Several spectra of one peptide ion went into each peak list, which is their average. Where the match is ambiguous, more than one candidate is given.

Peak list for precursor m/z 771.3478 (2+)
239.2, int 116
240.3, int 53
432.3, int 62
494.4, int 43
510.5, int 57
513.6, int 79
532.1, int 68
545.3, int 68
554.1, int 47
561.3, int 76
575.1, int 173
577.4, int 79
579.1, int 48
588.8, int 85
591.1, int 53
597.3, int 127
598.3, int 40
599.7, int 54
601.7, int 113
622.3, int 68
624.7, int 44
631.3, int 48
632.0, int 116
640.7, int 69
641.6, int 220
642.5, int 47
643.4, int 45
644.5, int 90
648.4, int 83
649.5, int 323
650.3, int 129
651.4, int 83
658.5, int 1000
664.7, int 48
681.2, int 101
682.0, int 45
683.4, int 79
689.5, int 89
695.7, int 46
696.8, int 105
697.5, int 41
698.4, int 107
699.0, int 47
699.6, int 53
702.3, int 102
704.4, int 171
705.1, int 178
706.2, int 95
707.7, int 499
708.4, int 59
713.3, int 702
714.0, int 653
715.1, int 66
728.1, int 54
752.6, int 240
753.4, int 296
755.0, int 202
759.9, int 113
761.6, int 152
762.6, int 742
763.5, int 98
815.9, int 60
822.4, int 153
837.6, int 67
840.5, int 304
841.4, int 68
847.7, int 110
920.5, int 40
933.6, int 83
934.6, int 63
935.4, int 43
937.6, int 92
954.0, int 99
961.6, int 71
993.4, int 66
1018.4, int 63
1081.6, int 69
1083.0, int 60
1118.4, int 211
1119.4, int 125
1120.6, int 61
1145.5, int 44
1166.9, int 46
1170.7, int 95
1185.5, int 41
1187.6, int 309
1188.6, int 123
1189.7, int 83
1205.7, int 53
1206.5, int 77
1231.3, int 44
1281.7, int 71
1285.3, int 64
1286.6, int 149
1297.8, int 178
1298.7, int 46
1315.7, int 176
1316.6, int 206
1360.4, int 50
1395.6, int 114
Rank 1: KKS(+79.97)YDNESSYIK, 95%
Modified residues: phosphorylation on S3; Chemical formula: C64H101N16O26P; Calculated mass: 1540.6811 Da; Explained intensity: 36%; Residues whose order the peaks leave open: Y4-D5, N6-E7, S9-I11
Annotation: 239.2 is b2-H2O+ | 510.5 is y4+ | 597.3 is y5+ | 598.3 is y5+ M+1 | 649.5 is b11-H3PO4++ | 658.5 is y11-H3PO4++ | 698.4 is b11++ or y11-H2O++ | 702.3 is b5+ | 707.7 is y11++ | 708.4 is y6-H2O+ | 762.6 is precursor-H2O++ | 822.4 is y7-H2O+ | 840.5 is y7+ | 841.4 is y7+ M+1 | 1118.4 is y9+ | 1187.6 is y10-H3PO4+ | 1188.6 is y10-H3PO4+ M+1 | 1285.3 is y10+ | 1315.7 is y11-H3PO4+ | 1395.6 is b11+

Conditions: Sample organism: Plasmodium falciparum. Tandem mass spectra were obtained by CID. MS2 resolution: low (0.5 m/z tolerance).